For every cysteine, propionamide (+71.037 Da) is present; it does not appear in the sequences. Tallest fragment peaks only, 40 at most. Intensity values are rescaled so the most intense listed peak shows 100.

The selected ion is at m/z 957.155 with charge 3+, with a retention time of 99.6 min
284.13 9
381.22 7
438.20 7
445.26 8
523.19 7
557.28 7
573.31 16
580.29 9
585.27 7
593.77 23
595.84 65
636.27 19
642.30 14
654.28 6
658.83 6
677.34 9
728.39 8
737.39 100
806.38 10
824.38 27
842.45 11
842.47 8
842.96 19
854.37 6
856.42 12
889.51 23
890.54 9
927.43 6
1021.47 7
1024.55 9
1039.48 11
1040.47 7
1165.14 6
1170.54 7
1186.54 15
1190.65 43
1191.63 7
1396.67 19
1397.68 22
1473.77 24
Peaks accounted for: {"381.22": "y3 +YAK", "889.51": "y8", "445.26": "y8²⁺", "1190.65": "y11 +PGF", "595.84": "y11²⁺", "1473.77": "y14 +PGE", "737.39": "y14²⁺", "842.47": "y16²⁺ +PI", "1165.14": "y22²⁺", "654.28": "b5", "824.38": "b7 +GI", "1039.48": "b9 +TN", "1186.54": "b10 +F", "1396.67": "b12 +PI", "728.39": "y14-H2O²⁺", "523.19": "b4-H2O", "636.27": "b5-H2O", "806.38": "b7-H2O", "1021.47": "b9-H2O", "284.13": "internal PGE", "438.20": "internal PGEPG", "585.27": "internal PGEPGF"}
What it could be:
1. EM[Oxidation]YTLGITNFPIPGEPGFPLNAIYAK: fairly confident
Modified residues: oxidation on M2; Molecular formula: C135H201N29O38S; Matched intensity: 69%; Backbone bonds with an ion: 9 of 25; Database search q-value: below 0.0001; Protein: Actin-related protein 2/3 complex subunit 3 (ARPC3, O15145); Observed mass: 2868.443 Da; Order taken from the database: E1-T4, G6-I7, T8-N9, P11-I12, P13-E15, P16-F18, P19-I23, Y24-K26

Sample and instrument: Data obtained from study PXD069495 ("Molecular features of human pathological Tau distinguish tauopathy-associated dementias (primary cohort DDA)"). Species: Homo sapiens. The sample: material: cerebral cortex; clinical group: chronic traumatic encephalopathy; extract: sarkosyl-insoluble fraction. Proteins were digested with trypsin. Note that the instrument was timsTOF Pro.